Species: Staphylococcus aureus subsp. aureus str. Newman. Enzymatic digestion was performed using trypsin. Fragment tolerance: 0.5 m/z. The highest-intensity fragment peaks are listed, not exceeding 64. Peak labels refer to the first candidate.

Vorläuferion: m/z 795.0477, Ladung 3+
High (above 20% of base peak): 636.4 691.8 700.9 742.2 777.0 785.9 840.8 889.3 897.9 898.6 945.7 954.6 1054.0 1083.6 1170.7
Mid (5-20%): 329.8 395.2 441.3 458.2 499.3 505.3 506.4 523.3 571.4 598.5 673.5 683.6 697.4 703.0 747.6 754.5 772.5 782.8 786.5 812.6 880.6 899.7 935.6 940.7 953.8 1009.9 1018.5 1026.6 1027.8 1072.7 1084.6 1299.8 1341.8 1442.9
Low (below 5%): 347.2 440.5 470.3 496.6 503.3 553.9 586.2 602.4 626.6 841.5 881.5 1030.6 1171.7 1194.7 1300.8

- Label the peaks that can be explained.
  697.4 y5, 441.3 y7^2+ +PS, 505.3 y8^2+ +Q, 683.6 y11^2+ +INE, 747.6 y12^2+ +E, 499.3 y12^3+, 812.6 y13^2+ +E, 840.8 y14^2+ +G, 897.9 y15^2+ +N, 954.6 y16^2+ +L, 1054.0 y18^2+ +AQ, 889.3 b8, 945.7 y16-H2O^2+, 458.2 b4-H2O, 571.4 b5-H2O, 1018.5 b9 or y17^2+

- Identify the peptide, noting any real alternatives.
  EFAQLNGEEINEQPSNFK[+8.0142]DR[+10.0083] [almost certain, 99%]

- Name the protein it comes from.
  Chaperone protein DnaJ (dnaJ, A6QHC2), residues 352 to 371.

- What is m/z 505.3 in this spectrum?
  m/z: 505.3 | Ion: y8^2+ | Description: the last 8 residues (QPSNFKDR), charge 2+

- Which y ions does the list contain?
  y5, y7, y8, y11, y12, y13, y14, y15, y16 and y18.

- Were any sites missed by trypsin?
  None present.